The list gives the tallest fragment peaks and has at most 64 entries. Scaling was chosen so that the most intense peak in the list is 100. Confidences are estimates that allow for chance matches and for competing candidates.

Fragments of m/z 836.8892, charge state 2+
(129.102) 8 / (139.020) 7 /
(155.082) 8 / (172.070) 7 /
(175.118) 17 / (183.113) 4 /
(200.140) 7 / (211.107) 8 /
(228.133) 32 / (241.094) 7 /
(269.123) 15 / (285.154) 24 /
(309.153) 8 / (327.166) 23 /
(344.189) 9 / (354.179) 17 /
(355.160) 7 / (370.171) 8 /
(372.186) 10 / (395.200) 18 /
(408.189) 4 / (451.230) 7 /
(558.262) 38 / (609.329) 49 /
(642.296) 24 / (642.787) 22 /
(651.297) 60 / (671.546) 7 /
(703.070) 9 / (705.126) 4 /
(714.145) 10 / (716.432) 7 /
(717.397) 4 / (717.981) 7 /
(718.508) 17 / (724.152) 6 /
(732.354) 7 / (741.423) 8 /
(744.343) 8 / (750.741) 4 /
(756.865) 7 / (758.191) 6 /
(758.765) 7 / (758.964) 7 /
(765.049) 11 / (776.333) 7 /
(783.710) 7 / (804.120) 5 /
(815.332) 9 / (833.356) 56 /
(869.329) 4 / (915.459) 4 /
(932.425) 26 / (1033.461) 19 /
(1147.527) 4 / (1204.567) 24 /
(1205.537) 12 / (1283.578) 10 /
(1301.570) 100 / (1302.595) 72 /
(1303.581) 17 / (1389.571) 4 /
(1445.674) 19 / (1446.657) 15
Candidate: LNGSPGNTVGW[+31.9898]YGYR
Reliability: probable, 90%
PTMs: dioxidation on W11 | Error: -0.2 ppm | Explained intensity: 56% | Bond coverage: 11 of 14 | Protein: Extracellular metalloprotease (mpr, P39790) | Order taken from the database: L1-N2, P5-G6, G13-Y14
Matched peaks:
175.118	y1
395.200	y3
558.262	y4
776.333	y5
833.356	y6
932.425	y7
1033.461	y8
1147.527	y9
1301.570	y11
651.297	y11^2+
228.133	b2
285.154	b3
372.186	b4
1283.578	y11-H2O
642.296	y11-H2O^2+
642.787	y11-NH3^2+
211.107	b2-NH3
354.179	b4-H2O
355.160	b4-NH3
451.230	b5-H2O
200.140	a2
344.189	a4
155.082	internal PG
172.070	internal NG
269.123	internal PGN
370.171	internal PGNT

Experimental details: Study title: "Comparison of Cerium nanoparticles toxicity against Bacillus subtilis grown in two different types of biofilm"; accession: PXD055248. The biological source of the sample is Bacillus subtilis. Sample conditions: strain: NCIB3610. The digesting enzyme was trypsin. Spectra were acquired on Q Exactive.